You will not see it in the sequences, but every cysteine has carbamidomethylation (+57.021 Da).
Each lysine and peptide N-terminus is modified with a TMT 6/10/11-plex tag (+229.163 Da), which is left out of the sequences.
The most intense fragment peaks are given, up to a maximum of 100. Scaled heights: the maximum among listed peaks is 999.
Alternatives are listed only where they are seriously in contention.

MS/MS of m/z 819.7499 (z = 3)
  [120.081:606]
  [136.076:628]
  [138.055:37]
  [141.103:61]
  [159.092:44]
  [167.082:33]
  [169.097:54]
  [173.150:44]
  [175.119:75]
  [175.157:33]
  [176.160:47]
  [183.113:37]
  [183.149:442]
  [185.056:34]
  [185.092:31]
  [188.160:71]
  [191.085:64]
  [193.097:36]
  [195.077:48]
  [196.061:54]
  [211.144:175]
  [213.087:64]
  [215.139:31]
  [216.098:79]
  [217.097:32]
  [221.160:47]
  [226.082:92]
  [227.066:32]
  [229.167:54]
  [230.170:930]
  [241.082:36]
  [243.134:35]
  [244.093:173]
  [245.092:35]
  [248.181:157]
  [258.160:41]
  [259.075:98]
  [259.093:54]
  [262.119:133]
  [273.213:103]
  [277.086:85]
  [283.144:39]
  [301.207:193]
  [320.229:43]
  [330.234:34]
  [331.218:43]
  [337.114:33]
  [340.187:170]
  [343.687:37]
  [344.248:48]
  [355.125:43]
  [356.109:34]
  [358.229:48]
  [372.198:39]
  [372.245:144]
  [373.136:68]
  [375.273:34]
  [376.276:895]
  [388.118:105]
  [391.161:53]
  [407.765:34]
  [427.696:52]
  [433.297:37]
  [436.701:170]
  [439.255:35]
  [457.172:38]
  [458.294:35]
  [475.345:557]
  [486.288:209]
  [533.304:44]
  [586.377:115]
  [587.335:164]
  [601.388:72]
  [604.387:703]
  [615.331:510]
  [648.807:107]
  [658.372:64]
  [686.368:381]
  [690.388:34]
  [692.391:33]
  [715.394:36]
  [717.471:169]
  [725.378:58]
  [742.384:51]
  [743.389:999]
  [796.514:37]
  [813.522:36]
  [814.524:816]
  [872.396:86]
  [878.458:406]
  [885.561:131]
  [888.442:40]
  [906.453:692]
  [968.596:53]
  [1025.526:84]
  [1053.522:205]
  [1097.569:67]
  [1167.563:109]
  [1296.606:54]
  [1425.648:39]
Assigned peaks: y1 376.28 | y2 475.35 | y3 604.39 | y4 717.47 | y5 814.52 | y5^2+ 407.77 | y6 885.56 | b1 301.21 | b2 372.25 | b3 486.29 | b4 615.33 | b5 686.37 | b6 743.39 | b7 906.45 | b8 1053.52 | b9 1167.56 | b10 1296.61 | b11 1425.65 | y3-18 586.38 | y5-18 796.51 | y7-64 968.60 | b6-18 725.38 | b7-18 888.44 | a1 273.21 | a2 344.25 | a3 458.29 | a4 587.34 | a5 658.37 | a6 715.39 | a7 878.46 | a8 1025.53 | internal AP-28 141.10 | internal AP 169.10 | internal PI-28 183.15 | internal PI 211.14 | internal IE-28 215.14 | internal NE-28 216.10 | internal NE-18 226.08 | internal EE-18 241.08 | internal IE 243.13 | internal NE 244.09 | internal EM(+15.99)-18 259.08 | internal EE 259.09 | internal FN 262.12 | internal EM(+15.99) 277.09 | internal PIE 340.19 | internal NEE-18 355.13 | internal NEE 373.14 | internal FNE 391.16 | internal PIEV 439.26 | F immonium 120.08 | Y immonium 136.08 | whole tag 230.17
Possible peptides:
1. AANEAGYFNEEM(+15.99)APIEVK (prob. 99%)
Modifications: oxidation on M12; Chemical formula: C103[13C]8H171N23[15N]2O35S; Precursor error: -0.8 ppm; Bond coverage: 17 of 17; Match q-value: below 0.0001; Source protein: 3-ketoacyl-CoA thiolase, mitochondrial (Acaa2, Q8BWT1); Residues: 192-209; Taxon: Mus musculus; Observed mass: 2456.228 Da; Residues the ladder does not order: none

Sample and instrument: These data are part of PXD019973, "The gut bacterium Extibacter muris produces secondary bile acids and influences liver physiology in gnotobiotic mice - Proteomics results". Taxonomy: Mus musculus. The sample: material: liver. The digesting enzyme was trypsin. Which instrument? Q Exactive HF.